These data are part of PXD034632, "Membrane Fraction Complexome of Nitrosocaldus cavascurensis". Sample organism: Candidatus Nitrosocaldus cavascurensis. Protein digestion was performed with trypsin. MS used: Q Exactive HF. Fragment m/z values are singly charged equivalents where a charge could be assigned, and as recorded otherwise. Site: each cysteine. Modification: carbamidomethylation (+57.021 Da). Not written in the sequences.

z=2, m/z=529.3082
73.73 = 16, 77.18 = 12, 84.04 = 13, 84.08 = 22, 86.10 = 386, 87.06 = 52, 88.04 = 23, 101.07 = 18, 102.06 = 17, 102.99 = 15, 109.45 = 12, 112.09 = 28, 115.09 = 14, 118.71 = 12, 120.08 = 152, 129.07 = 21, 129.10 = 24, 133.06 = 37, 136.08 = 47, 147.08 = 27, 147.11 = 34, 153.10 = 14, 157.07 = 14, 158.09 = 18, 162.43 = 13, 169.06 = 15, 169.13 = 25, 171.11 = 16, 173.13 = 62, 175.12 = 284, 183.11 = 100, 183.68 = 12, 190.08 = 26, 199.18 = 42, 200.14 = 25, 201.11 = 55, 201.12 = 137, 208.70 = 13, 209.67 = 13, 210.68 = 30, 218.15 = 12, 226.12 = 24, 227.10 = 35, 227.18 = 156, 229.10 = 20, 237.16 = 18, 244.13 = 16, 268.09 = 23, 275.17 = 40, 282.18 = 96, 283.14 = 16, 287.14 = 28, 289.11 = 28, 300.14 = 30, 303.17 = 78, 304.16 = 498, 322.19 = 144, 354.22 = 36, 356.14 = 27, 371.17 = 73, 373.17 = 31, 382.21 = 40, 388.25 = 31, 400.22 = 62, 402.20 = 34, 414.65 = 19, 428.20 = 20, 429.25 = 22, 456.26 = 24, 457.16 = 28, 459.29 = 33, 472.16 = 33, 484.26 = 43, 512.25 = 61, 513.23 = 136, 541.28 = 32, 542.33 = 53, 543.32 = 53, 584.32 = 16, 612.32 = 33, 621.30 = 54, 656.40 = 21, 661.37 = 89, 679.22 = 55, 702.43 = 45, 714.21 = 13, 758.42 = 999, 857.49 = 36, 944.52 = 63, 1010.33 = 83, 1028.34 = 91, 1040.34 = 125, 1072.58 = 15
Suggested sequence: ISVPMAALGAK
Match confidence: 0.99
Modifications: none
Calculated mass: 1056.6002 Da
Cleavages seen: 9 of 10
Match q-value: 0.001
Organism: Candidatus Nitrosocaldus
Neutral mass: 1056.602 Da
Order taken from the database: M5-A6
Fragment annotation: 758.42: y8, 86.10: imm(L/I), 201.12: b2, 183.11: b2-H2O, 282.18: b3-H2O, 661.37: y7, 371.17: internal-PMAA, 944.52: y10, 173.13: a2, 484.26: internal-PMAAL, 275.17: y3, 857.49: y9, 147.11: y1, 459.29: y5, 541.28: internal-PMAALG, 388.25: y4, 300.14: internal-PMA, 200.14: y2-H2O, 129.10: y1-H2O, 429.25: y9²⁺, 84.08: imm(K-NH3), 218.15: y2